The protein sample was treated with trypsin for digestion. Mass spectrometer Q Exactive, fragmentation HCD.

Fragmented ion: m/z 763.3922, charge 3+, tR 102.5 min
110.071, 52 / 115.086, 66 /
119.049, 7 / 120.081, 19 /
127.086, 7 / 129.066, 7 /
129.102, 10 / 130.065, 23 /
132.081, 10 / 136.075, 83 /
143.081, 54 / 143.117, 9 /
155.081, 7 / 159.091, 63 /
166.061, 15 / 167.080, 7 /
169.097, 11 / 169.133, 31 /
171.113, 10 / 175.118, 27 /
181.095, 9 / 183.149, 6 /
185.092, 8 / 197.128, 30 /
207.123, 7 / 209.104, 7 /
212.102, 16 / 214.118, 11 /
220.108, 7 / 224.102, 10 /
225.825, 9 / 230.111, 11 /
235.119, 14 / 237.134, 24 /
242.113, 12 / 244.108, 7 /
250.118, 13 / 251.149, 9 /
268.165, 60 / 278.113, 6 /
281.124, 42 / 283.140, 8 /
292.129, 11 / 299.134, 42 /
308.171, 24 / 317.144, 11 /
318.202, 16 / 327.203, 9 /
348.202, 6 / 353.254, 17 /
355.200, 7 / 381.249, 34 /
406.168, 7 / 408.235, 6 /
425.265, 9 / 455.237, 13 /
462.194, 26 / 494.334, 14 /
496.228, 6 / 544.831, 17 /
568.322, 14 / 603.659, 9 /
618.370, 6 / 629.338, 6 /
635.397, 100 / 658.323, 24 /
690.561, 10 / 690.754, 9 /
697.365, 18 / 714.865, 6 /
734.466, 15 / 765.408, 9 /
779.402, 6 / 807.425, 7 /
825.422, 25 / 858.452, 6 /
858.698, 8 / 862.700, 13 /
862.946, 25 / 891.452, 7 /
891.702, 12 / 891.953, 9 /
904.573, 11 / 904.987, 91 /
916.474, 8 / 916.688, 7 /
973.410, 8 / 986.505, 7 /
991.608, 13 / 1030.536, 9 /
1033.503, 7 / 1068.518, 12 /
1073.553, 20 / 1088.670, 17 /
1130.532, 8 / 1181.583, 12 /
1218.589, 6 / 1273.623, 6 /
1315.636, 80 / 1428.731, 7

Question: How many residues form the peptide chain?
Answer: The peptide is 19 residues long.

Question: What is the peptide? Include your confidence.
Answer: {"[+43.0058]-VSSYPVALIPGQFQEYYKR": "good"}

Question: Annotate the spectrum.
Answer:
| m/z | ion |
|---|---|
| 115.086 | a1 |
| 120.081 | immonium F |
| 136.075 | immonium Y |
| 143.081 | b1 |
| 175.118 | y1 |
| 212.102 | b2-H2O |
| 230.111 | b2 |
| 268.165 | int(PVA) |
| 283.140 | int(PGQ) |
| 299.134 | b3-H2O |
| 317.144 | b3 |
| 381.249 | int(PVAL) |
| 462.194 | b4-H2O |
| 494.334 | int(PVALI) |
| 629.338 | y4 |
| 658.323 | y10 2+ |
| 714.865 | y11 2+ |
| 904.987 | y15 2+ |
| 1033.503 | y7 |
| 1073.553 | y18 2+ |
| 1218.589 | y9 |
| 1315.636 | y10 |
| 1428.731 | y11 |

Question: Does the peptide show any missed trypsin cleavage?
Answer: 1, after K18.